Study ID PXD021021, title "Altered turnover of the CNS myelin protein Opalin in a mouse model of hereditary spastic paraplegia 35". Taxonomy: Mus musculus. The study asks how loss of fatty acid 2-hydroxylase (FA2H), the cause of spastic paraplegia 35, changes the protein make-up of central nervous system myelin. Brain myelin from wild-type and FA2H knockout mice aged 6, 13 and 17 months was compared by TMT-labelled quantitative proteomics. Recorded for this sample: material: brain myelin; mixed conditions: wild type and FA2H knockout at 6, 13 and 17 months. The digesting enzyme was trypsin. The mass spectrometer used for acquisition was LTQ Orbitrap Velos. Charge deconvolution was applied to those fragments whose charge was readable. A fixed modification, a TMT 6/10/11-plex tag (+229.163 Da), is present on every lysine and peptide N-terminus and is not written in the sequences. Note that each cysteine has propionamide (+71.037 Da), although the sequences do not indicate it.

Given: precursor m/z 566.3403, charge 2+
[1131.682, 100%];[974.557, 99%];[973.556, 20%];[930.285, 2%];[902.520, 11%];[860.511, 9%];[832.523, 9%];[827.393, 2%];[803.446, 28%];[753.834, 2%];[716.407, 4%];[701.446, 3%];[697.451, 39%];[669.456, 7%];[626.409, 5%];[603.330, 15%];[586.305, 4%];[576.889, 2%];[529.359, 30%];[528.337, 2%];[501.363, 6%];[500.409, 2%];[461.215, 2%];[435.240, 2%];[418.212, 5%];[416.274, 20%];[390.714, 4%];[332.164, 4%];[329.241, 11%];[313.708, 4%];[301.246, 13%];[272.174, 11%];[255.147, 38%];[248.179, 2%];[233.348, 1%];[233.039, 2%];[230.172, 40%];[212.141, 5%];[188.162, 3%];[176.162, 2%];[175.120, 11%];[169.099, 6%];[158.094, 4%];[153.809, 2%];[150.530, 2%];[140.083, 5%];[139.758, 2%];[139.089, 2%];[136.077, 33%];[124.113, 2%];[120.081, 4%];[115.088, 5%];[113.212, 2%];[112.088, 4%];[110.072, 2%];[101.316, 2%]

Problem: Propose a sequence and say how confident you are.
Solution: VSLPAYPR [high]

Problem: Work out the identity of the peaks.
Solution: 112.088 [imm R-NH3], 136.077 [imm Y], 158.094 [y1-NH3], 169.099 [int. PA], 175.120 [y1], 230.172 [cleaved tag], 255.147 [y2-NH3], 272.174 [y2], 301.246 [a1], 329.241 [b1], 332.164 [int. PAY], 416.274 [b2], 418.212 [y3-NH3], 435.240 [y3], 501.363 [a3], 529.359 [b3], 586.305 [y5-NH3], 603.330 [y5], 626.409 [b4], 669.456 [a5], 697.451 [b5], 716.407 [y6], 803.446 [y7], 832.523 [a6], 860.511 [b6], 1131.682 [parent]

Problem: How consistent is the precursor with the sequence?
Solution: The m/z should be 566.3398 in theory, so the error is +0.9 ppm.

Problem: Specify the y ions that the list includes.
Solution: y1, y2, y3, y5, y6 and y7.

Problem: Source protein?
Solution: Neurocan core protein (Ncan, P55066), residues 110 to 117.

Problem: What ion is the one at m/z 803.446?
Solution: The annotation at m/z 803.446 is y7, which stands for the last 7 residues (SLPAYPR), charge 1+.